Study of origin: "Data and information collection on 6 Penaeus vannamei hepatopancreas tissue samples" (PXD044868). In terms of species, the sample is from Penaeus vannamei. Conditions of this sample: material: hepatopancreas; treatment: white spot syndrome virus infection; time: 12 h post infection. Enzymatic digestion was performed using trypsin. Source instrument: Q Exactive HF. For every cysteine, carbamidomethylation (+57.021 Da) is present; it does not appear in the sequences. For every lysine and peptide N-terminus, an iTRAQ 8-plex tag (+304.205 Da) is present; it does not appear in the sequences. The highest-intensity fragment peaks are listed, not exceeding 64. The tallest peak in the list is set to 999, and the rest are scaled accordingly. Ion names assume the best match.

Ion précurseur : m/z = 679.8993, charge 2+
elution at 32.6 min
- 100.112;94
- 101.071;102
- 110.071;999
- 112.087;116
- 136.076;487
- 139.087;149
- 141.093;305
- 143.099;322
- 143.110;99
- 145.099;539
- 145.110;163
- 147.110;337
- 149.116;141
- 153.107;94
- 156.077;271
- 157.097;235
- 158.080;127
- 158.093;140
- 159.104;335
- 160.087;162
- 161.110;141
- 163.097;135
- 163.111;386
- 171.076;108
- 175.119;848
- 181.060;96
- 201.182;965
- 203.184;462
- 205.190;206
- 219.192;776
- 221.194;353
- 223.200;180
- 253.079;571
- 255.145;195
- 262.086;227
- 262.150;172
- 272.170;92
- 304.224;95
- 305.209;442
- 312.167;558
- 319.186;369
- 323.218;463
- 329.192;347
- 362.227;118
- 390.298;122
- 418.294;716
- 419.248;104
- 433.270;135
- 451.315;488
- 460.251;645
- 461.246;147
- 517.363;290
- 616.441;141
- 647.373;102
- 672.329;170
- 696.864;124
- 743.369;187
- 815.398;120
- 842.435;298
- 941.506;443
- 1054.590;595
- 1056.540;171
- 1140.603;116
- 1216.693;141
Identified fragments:
112.09	immonium R-NH3
158.09	y1-NH3
175.12	y1
255.15	y2-NH3
272.17	y2
390.30	a1
418.29	b1
460.25	y4
517.36	b2
616.44	b3
672.33	y6
743.37	y7
842.44	y8
941.51	y9
Ranked matches:
1. LVVAPDTSPR, near certain
Formula: C53[13C]7H103N16[15N]O18
Calculated mass: 1357.7872 Da
Mass error: -2.3 ppm
Cleavages seen: 7 of 9
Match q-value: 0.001
From protein: S-formylglutathione hydrolase (C7M84_002158, A0A3R7QHJ7)
Residues: 48-57
Species: Penaeus vannamei
Cleavage: one end was not made by the enzyme